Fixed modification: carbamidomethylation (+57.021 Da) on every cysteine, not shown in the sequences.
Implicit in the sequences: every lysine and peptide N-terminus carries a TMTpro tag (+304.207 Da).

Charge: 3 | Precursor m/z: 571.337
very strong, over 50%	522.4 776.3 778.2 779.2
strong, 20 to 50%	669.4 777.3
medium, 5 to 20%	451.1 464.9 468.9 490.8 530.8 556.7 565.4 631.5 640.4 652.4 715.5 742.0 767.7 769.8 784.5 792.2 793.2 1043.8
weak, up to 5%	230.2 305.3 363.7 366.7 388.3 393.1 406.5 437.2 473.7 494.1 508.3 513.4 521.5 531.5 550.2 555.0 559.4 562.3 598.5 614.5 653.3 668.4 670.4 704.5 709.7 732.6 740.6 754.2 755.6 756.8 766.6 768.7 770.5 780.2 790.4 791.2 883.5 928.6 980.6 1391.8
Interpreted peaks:
  522.4 b7++
  669.4 y2
  451.1 y1
  784.5 y3
  490.8 y5++
  652.4 y2-NH3
  464.9 b6++
  1043.8 b7
  715.5 b4-NH3
  732.6 b4
  980.6 y5
  366.7 b4++
  883.5 y4
  670.4 y2 13C
  614.5 b3-NH3
  653.3 y2-NH3 13C
  928.6 b6
Potential peptides:
1) RVATPVDW(+31.99)K (prob. 0.90)
Mods: dioxidation on W8
Calculated monoisotopic mass: 1710.9914 Da
Share of listed intensity explained: 38%
Backbone bonds with an ion: 5 of 8
Neutral mass: 1710.989 Da
Stretches of unproven order: R1-T4

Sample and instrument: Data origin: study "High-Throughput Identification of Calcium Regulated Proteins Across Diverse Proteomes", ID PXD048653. The origin of the sample is Homo sapiens. The sample: strain: HEK293T; material: cell lysate, soluble fraction after heating; treatment: thermal gradient 42-62 °C (PISA); fraction: 2. Digestion enzyme: trypsin. MS2 spectra: CID, acquired on Orbitrap Eclipse. Fragment m/z values are accurate only to about 0.5.